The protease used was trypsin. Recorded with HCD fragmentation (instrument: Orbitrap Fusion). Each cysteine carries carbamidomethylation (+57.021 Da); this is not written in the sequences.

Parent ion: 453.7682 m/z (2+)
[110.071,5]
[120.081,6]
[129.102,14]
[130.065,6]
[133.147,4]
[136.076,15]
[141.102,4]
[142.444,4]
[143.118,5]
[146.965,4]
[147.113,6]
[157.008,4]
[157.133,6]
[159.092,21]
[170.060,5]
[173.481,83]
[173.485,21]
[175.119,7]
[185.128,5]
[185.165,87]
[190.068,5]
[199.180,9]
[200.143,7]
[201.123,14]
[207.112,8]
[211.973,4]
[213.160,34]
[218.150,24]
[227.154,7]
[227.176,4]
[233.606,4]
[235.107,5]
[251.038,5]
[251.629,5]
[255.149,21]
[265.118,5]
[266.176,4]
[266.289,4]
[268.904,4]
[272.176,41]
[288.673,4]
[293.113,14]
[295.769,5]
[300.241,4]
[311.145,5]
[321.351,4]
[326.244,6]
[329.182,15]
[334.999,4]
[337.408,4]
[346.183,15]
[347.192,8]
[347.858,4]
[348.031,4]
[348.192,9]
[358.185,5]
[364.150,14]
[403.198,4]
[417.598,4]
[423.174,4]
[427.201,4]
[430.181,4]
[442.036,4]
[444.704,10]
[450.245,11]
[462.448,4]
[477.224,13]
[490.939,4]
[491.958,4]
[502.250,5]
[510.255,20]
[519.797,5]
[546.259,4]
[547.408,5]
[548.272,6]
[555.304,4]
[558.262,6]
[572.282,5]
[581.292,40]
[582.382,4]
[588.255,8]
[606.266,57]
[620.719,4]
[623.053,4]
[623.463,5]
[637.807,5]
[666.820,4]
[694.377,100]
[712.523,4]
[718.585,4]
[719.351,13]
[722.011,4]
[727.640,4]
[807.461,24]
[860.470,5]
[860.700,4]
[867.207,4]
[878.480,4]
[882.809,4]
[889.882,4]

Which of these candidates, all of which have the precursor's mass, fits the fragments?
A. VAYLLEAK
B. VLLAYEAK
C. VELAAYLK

Candidate B: VLLAYEAK. The number of matched b and y ions is 4 for A, 9 for B and 2 for C.

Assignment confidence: 99%
Assignments: {"y1-H2O": 129.102, "immonium Y": 136.076, "y1": 147.113, "a2": 185.165, "y2-NH3": 201.123, "b2": 213.160, "y2": 218.150, "b3": 326.244, "y3-H2O": 329.182, "y3": 347.192, "internal LAY": 348.192, "internal AYE": 364.150, "y4": 510.255, "y5": 581.292, "y6": 694.377, "y7": 807.461}